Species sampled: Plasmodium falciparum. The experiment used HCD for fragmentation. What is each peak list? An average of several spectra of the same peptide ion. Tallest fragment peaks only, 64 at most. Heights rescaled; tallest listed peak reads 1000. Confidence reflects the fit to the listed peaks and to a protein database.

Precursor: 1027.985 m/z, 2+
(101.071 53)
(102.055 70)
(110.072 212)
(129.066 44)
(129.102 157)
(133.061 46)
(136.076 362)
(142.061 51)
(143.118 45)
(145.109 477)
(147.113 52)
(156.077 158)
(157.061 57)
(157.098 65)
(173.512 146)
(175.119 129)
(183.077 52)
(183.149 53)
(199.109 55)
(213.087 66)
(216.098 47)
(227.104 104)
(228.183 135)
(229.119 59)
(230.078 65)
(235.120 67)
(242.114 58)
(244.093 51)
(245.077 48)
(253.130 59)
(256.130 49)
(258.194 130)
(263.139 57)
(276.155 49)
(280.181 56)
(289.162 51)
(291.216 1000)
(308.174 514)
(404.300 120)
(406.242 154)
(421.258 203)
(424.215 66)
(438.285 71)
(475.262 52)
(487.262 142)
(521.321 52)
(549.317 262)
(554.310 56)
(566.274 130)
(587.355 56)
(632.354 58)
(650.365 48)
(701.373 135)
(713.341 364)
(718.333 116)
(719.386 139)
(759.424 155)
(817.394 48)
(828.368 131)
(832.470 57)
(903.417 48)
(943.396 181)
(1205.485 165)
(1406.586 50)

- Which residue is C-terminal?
  K, lysine.

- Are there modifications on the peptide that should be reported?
  Yes, as follows: an iTRAQ 4-plex tag on the N-terminus, carbamidomethylation on C12 and an iTRAQ 4-plex tag on K14.

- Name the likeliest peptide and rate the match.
  [+144.1021]-YIQTSIFDDDFC[+57.0215]DK[+144.1021], probability 99%

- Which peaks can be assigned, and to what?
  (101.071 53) [imm Q]
(102.055 70) [unassigned]
(110.072 212) [unassigned]
(129.066 44) [unassigned]
(129.102 157) [unassigned]
(133.061 46) [unassigned]
(136.076 362) [imm Y]
(142.061 51) [unassigned]
(143.118 45) [unassigned]
(145.109 477) [tag ion]
(147.113 52) [unassigned]
(156.077 158) [unassigned]
(157.061 57) [unassigned]
(157.098 65) [unassigned]
(173.512 146) [unassigned]
(175.119 129) [unassigned]
(183.077 52) [unassigned]
(183.149 53) [unassigned]
(199.109 55) [unassigned]
(213.087 66) [unassigned]
(216.098 47) [unassigned]
(227.104 104) [unassigned]
(228.183 135) [unassigned]
(229.119 59) [unassigned]
(230.078 65) [unassigned]
(235.120 67) [unassigned]
(242.114 58) [unassigned]
(244.093 51) [unassigned]
(245.077 48) [unassigned]
(253.130 59) [unassigned]
(256.130 49) [unassigned]
(258.194 130) [unassigned]
(263.139 57) [unassigned]
(276.155 49) [unassigned]
(280.181 56) [a(1)]
(289.162 51) [unassigned]
(291.216 1000) [y(1)]
(308.174 514) [b(1)]
(404.300 120) [unassigned]
(406.242 154) [y(2)]
(421.258 203) [b(2)]
(424.215 66) [unassigned]
(438.285 71) [unassigned]
(475.262 52) [unassigned]
(487.262 142) [unassigned]
(521.321 52) [a(3)]
(549.317 262) [b(3)]
(554.310 56) [unassigned]
(566.274 130) [y(3)]
(587.355 56) [unassigned]
(632.354 58) [b(4)-H2O]
(650.365 48) [b(4)]
(701.373 135) [unassigned]
(713.341 364) [y(4)]
(718.333 116) [unassigned]
(719.386 139) [b(5)-H2O]
(759.424 155) [unassigned]
(817.394 48) [unassigned]
(828.368 131) [y(5)]
(832.470 57) [b(6)-H2O]
(903.417 48) [unassigned]
(943.396 181) [y(6)]
(1205.485 165) [y(8)]
(1406.586 50) [unassigned]

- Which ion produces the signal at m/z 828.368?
  That's y(5) at m/z 828.368, in other words the last 5 residues (DFCDK), charge 1+.